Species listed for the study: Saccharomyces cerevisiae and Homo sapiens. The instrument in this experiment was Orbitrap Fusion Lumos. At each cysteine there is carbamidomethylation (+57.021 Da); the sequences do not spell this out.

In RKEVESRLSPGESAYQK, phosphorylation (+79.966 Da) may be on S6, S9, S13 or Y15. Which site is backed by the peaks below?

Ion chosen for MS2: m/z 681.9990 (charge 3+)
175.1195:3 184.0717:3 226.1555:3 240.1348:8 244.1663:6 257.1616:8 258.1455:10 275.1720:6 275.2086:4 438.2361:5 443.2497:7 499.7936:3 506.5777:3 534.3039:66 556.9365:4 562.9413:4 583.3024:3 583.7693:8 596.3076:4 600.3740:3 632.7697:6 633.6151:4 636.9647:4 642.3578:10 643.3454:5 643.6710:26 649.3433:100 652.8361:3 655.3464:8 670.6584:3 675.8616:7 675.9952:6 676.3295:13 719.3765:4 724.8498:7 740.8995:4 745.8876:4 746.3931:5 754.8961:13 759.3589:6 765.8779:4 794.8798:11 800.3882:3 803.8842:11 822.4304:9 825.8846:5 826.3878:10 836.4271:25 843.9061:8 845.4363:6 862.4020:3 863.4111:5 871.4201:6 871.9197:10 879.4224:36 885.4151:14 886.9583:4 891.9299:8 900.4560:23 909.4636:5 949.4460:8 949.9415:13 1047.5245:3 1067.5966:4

The modification must be on S9, not on S6, to fit b(7)^2+ at 443.2497 and b(8)^2+ at 499.7936. The ion evidence from y(5) at 596.3076, b(12)^2+ at 724.8498 and y(8) at 879.4224 matches a modified S9 and not a modification on S13. Evidence: b(12)^2+ at 724.8498, b(14)^2+ at 803.8842 and y(8) at 879.4224. Fits S9. Does not fit Y15. The modification is on S9: RKEVESRLS[+79.9663]PGESAYQK.

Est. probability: 98%
What each peak is: 257.1616 -> b(4)^2+; 258.1455 -> y(2)-NH3; 275.1720 -> y(2); 438.2361 -> y(3); 443.2497 -> b(7)^2+; 499.7936 -> b(8)^2+; 534.3039 -> b(9)-H3PO4^2+; 596.3076 -> y(5); 642.3578 -> b(5); 649.3433 -> p-H3PO4^3+; 652.8361 -> y(12)-H3PO4^2+; 675.8616 -> b(12)-H3PO4^2+; 675.9952 -> p-H2O^3+; 676.3295 -> p-NH3^3+; 719.3765 -> b(13)-H3PO4^2+; 724.8498 -> b(12)^2+; 754.8961 -> b(14)-H3PO4^2+; 759.3589 -> b(13)-H2O^2+; 794.8798 -> b(14)-H2O^2+; 803.8842 -> b(14)^2+; 836.4271 -> b(15)-H3PO4^2+; 862.4020 -> y(8)-NH3; 879.4224 -> y(8); 885.4151 -> b(15)^2+; 900.4560 -> b(16)-H3PO4^2+; 949.4460 -> b(16)^2+; 949.9415 -> b(16)^2+ iso1; 1067.5966 -> b(9)-H3PO4